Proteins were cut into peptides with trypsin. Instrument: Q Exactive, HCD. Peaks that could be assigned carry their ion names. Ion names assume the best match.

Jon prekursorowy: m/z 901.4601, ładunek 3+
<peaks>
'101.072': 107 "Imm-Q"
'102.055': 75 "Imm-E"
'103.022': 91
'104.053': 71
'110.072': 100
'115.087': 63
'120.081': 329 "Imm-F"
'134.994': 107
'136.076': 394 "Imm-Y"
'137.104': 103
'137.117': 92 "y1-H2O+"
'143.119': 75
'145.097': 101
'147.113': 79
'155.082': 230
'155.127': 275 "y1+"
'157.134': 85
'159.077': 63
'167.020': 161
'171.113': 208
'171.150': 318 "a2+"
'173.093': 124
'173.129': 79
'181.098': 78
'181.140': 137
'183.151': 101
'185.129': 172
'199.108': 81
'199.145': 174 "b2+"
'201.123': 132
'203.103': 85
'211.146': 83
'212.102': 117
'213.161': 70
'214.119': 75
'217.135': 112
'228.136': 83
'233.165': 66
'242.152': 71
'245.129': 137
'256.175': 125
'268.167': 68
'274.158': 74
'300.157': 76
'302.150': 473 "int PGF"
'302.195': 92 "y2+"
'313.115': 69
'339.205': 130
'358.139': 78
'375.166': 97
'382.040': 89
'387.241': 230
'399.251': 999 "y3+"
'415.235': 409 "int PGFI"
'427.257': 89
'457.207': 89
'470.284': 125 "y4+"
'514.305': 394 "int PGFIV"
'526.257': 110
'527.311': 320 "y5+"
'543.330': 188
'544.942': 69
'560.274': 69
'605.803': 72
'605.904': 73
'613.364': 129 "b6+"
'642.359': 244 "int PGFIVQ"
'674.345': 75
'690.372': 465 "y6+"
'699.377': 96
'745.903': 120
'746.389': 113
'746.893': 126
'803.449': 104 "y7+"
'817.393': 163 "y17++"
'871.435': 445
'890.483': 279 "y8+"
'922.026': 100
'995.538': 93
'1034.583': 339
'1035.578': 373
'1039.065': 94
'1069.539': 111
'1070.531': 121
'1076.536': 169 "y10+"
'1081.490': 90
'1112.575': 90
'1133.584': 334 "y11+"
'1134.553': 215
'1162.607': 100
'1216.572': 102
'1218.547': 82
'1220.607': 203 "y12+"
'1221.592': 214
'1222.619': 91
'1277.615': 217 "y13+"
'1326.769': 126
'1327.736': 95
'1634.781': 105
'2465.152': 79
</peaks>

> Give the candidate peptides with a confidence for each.
#1 VVPGFIVQGGDPTGTGSGGESIYGAPFK[+8.0142]: firm, 99%